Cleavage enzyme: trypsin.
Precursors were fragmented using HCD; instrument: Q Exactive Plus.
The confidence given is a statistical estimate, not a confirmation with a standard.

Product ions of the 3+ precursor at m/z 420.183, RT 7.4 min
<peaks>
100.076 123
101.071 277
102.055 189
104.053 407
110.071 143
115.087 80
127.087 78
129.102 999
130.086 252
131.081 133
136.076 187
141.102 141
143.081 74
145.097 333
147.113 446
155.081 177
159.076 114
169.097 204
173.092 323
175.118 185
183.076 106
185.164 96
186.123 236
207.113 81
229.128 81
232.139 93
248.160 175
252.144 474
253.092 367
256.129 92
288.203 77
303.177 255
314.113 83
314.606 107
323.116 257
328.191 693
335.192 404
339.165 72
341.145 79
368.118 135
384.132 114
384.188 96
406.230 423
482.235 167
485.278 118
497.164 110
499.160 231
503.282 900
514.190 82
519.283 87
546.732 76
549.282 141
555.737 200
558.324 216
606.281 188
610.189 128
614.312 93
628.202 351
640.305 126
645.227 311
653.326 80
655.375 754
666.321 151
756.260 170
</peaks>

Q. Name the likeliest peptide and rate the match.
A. MDHDEQPASTK [99%]

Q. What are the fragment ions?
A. {"101.07": "immonium Q", "102.06": "immonium E", "104.05": "immonium M", "110.07": "immonium H", "129.10": "y1-H2O", "130.09": "y1-NH3", "147.11": "y1", "248.16": "y2", "252.14": "y5^2", "256.13": "int(PAS)", "314.61": "b5^2", "335.19": "y3", "368.12": "int(DHD)", "384.13": "b3", "384.19": "int(QPAS)", "406.23": "y4", "497.16": "int(DHDE)", "499.16": "b4", "503.28": "y5", "555.74": "y10-NH3^2", "610.19": "b5-H2O", "614.31": "y6-NH3", "628.20": "b5", "756.26": "b6"}

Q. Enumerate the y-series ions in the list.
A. y1, y2, y3, y4 and y5.

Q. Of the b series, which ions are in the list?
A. b3, b4, b5 and b6.

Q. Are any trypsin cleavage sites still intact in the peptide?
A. It has none.